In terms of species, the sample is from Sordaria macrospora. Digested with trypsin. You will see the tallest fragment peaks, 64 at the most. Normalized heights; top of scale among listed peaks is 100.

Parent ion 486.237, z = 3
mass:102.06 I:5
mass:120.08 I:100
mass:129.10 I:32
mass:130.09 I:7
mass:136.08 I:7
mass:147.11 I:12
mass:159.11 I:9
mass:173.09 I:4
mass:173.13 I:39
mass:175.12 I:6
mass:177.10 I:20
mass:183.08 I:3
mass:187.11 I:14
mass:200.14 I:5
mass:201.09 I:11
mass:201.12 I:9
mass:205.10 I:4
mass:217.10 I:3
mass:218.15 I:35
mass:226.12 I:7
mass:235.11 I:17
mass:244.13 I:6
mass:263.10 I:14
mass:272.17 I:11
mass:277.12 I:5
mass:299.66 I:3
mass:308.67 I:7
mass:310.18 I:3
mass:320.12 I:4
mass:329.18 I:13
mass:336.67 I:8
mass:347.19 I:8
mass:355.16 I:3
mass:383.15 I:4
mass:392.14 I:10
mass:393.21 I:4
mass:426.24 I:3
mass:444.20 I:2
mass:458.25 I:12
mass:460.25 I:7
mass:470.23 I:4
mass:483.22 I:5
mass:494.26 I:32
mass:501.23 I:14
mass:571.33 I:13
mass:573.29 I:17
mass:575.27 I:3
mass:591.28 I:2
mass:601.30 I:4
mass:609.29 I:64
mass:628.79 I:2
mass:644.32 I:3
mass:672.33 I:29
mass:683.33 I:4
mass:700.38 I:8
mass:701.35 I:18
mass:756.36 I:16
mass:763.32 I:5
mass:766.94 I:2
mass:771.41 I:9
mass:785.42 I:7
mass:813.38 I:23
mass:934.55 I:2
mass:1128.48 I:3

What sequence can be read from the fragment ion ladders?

The precursor appears at m/z 486.237 with charge 3+; its neutral mass is 1455.689 Da.

The y series goes from the C-terminus, and its starting value is water plus a proton (19.018):
y1 147.11: +128.09 = K
y2 218.15: +71.04 = A
y3 347.19: +129.04 = E
y4 494.26: +147.07 = F
y5 609.29: +115.03 = D
y6 756.36: +147.07 = F
y7 813.38: +57.02 = G
y ion 1128.48: +315.10 = an unresolved gap
The whole peptide (MH+) lies 328.22 above the last y ion, matching an unresolved gap

b series (read from the N-terminus; start 1.007, a proton):
b2 201.12: +200.11 = a mass that would fit L/I + S, or T + V
b ion 573.29: +372.17 = a mass that would fit W + W
b ion 644.32: +71.03 = A
b ion 701.35: +57.03 = G

From b 201.12, y 1128.48 and the neutral mass: 128.10 = K
From b 573.29, y 1128.48 and the neutral mass: 244.07 = a mass that would fit D + E

These steps get as far as (200.11 Da)K(244.07 Da)AGFDFEAK, leaving the gaps open.

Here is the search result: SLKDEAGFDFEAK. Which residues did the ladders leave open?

- SL: calculated 200.116, observed 200.11
- DE: calculated 244.070, observed 244.07
Peptide mass: 1455.688 Da (calculated).

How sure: 99%
Annotation: 102.06 immonium E | 120.08 immonium F | 129.10 y1-H2O | 130.09 y1-NH3 | 147.11 y1 | 173.09 EA-CO internal | 173.13 a2 | 177.10 GF-CO internal | 183.08 EA-H2O internal | 200.14 y2-H2O | 201.09 EA internal | 201.12 b2 | 205.10 GF internal | 218.15 y2 | 235.11 FD-CO internal | 244.13 KD internal | 263.10 FD internal | 277.12 FE internal | 320.12 GFD internal | 329.18 y3-H2O | 347.19 y3 | 392.14 DFE internal | 426.24 b4-H2O | 494.26 y4 | 573.29 b5 | 591.28 y5-H2O | 609.29 y5 | 628.79 y11++ | 644.32 b6 | 683.33 b7-H2O | 701.35 b7 | 756.36 y6 | 813.38 y7 | 1128.48 y10